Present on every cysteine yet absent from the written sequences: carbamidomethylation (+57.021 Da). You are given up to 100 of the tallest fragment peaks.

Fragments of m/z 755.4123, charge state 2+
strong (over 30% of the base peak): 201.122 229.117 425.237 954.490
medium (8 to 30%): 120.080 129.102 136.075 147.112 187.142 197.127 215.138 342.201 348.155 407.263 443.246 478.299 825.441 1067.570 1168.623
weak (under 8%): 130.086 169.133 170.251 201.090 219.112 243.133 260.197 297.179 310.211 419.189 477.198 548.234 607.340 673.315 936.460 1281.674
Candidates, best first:
- DLLTLEAFEAFLK: near certain, 99%
Formula: C72H112N14O21
Mass error: -1.7 ppm
Explained intensity: 91%
Bond coverage: 10 of 12
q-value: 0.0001
Precursor neutral mass: 1508.810 Da
Assigned peaks: 120.080: immonium F, 129.102: y_1-H2O, 130.086: y_1-NH3, 147.112: y_1, 187.142: int(LT-CO), 197.127: int(LT-H2O), 201.122: a_2, 215.138: int(LT), 219.112: int(AF), 229.117: b_2, 243.133: int(LE), 260.197: y_2, 342.201: b_3, 348.155: int(EAF), 407.263: y_3, 419.189: int(AFEA), 425.237: b_4-H2O, 443.246: b_4, 477.198: int(EAFE), 478.299: y_4, 607.340: y_5, 825.441: y_7, 954.490: y_8, 1067.570: y_9, 1168.623: y_10

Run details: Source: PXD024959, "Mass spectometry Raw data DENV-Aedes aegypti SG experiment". The study covers Aedes aegypti and Dengue virus. Enzymatic digestion was performed using trypsin.